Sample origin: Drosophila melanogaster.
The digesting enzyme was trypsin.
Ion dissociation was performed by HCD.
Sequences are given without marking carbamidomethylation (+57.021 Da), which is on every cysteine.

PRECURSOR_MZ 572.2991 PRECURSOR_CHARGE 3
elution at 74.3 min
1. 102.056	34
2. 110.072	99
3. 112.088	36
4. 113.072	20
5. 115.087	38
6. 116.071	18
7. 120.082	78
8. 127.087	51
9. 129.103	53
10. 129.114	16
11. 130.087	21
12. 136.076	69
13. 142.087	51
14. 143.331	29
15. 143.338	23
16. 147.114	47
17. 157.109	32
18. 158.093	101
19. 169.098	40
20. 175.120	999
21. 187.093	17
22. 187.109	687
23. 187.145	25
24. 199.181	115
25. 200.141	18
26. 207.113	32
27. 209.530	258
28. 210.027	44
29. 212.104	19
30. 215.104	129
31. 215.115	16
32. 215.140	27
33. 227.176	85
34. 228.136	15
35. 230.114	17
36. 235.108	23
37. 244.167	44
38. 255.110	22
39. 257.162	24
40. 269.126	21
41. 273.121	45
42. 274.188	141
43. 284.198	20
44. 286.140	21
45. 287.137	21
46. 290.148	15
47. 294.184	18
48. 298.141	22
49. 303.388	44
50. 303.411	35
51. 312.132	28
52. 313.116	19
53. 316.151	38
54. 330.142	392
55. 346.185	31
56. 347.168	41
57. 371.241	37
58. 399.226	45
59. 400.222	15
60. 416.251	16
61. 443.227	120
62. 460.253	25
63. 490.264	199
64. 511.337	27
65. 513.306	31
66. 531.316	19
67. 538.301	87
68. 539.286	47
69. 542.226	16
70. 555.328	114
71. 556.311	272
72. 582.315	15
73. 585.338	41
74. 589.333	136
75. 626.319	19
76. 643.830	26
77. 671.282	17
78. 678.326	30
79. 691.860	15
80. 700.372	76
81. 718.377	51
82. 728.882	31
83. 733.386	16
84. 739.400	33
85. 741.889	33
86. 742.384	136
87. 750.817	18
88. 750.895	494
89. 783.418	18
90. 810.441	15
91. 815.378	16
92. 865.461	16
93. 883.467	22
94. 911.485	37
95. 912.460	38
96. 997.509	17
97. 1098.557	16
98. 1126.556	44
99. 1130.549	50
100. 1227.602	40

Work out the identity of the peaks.
y1 +R = 175.120 | y2 +V = 274.188 | y4 +SE = 490.264 | y5 +V = 589.333 | y6 +E = 718.377 | y10 = 1130.549 | y11 2+ +R = 643.830 | y12 2+ +L = 700.372 | y13 2+ +T = 750.895 | b2 +DV = 215.104 | b3 +T = 316.151 | b5 +LR = 585.338 | b8 +PNS = 883.467 | b9 +N = 997.509 | b10 +E = 1126.556 | y1-H2O = 157.109 | y1-NH3 = 158.093 | y2-NH3 = 257.162 | y12-NH3 2+ = 691.860 | y13-H2O 2+ = 741.889 | y13-NH3 2+ = 742.384 | b3-H2O = 298.141 | b8-H2O = 865.461 | a2 = 187.109 | a10 = 1098.557 | TL-CO internal = 187.145 | PN internal = 212.104 | TL internal = 215.140 | TLR internal = 371.241 | PNSNE internal = 542.226 | imm. E = 102.056 | imm. R-NH3 = 112.088 | imm. R = 129.114

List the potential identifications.
1. DVTLRPNSNEVSEVR	99%